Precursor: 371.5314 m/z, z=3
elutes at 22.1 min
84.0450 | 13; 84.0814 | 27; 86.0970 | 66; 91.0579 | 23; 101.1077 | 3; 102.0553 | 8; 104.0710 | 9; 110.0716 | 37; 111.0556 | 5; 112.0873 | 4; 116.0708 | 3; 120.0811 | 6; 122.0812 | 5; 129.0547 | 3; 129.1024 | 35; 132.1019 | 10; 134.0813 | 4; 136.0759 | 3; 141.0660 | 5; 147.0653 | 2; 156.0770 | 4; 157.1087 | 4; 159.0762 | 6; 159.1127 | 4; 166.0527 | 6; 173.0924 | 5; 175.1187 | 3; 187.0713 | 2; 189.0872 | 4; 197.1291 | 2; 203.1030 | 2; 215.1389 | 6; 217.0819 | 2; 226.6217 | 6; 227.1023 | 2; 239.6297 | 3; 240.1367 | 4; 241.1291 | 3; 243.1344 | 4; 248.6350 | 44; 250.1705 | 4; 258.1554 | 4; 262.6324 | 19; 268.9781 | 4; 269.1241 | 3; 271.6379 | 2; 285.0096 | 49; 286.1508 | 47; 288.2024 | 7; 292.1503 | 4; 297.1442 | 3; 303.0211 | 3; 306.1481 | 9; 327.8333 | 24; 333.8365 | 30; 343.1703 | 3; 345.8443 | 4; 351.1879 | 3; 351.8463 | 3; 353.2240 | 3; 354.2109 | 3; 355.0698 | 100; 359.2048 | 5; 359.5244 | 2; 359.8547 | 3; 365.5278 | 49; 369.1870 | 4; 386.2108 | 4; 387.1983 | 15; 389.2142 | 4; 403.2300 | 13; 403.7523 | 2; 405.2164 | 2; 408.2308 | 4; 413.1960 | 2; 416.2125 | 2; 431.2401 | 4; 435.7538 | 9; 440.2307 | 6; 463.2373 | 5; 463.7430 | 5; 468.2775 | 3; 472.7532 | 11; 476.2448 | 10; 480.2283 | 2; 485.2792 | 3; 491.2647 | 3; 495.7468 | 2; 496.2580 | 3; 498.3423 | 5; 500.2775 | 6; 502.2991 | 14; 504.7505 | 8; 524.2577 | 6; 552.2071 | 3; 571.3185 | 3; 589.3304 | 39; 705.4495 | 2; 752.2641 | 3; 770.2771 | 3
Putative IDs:
  RETHSVDRL: confident, 99%
Mods: none
Elemental formula: C45H77N17O16
Explained intensity: 39%
Cleavages seen: 7 of 8
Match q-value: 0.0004
Source protein: La-related protein 4B (LARP4B, Q92615)
Taxon: Homo sapiens
Observed mass: 1111.572 Da
Residues whose order the peaks leave open: R1-E2
What each peak is:
ion	m/z
y1	132.1019
y2	288.2024
y3	403.2300
y4	502.2991
y5	589.3304
b2	286.1508
b3	387.1983
b4	524.2577
b4²⁺	262.6324
b5²⁺	306.1481
b7²⁺	413.1960
y5-H2O	571.3185
y7-H2O²⁺	405.2164
b2-NH3	269.1241
b3-H2O	369.1870
b5-H2O²⁺	297.1442
a2	258.1554
a3	359.2048
precursor-H2O³⁺	365.5278
E-H2O immonium	84.0450
L/I immonium	86.0970
E immonium	102.0553
H immonium	110.0716
R-NH3 immonium	112.0873

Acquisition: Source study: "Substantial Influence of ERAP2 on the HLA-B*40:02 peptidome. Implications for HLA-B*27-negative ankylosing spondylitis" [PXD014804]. The sample comes from Homo sapiens. Take into account that no protease digestion was applied to these peptides. The spectra come from Q Exactive, and fragmentation was by HCD.